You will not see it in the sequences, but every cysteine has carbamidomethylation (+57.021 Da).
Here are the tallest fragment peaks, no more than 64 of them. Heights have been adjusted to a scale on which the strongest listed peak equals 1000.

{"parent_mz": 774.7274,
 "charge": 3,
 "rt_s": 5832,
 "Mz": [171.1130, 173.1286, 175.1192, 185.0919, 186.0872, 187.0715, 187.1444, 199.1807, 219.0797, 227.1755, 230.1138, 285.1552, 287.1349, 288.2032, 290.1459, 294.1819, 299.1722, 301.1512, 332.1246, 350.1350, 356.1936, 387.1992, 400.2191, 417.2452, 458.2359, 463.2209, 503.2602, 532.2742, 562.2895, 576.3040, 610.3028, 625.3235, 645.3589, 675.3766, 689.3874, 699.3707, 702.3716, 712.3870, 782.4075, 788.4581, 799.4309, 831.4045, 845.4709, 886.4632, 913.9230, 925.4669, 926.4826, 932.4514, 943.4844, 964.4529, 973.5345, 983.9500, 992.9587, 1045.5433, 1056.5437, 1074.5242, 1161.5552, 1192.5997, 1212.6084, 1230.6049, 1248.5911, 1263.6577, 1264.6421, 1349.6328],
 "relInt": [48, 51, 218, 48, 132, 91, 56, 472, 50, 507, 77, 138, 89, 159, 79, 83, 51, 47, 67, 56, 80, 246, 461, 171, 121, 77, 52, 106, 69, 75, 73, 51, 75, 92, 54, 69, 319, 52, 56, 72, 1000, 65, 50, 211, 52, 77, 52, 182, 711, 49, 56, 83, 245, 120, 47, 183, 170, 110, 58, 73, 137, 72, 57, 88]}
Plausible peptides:
- LLVDSFLGQTSSMGSPGLDELR	99%
Modifications: none
Error: +1.3 ppm
Matched intensity: 72%
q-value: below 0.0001
Taxon: Myxococcus xanthus
Observed mass: 2321.160 Da
Peak identities:
- 799.4309: y(7)
- 943.4844: y(9)
- 227.1755: b(2)
- 199.1807: a(2)
- 400.2191: y(7)^2+
- 702.3716: y(6)
- 175.1192: y(1)
- 886.4632: y(8)
- 1074.5242: y(10)
- 932.4514: y(18)-18^2+
- 417.2452: y(3)
- 1161.5552: y(11)
- 288.2032: y(2)
- 1248.5911: y(12)
- 186.0872: int. GQ
- 532.2742: y(4)
- 675.3766: b(6)
- 287.1349: int. GQT
- 1349.6328: y(13)
- 463.2209: int. DSFL
- 230.1138: int. QT
- 925.4669: y(9)-18
- 645.3589: y(5)
- 788.4581: b(7)
- 332.1246: int. DSF-18
- 350.1350: int. DSF
- 782.4075: y(7)-17
- 973.5345: b(9)
- 625.3235: int. PGLDEL
- 299.1722: int. LGQ
- 845.4709: b(8)
- 219.0797: int. SM
- 171.1130: int. LG
- 185.0919: int. SP

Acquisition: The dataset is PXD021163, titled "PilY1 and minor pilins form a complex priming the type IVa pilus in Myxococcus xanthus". The sample is from Myxococcus xanthus DK 1622. Conditions of this sample: strain: DK1622 derivative. The sample was digested using trypsin. Analysis was carried out on Q Exactive.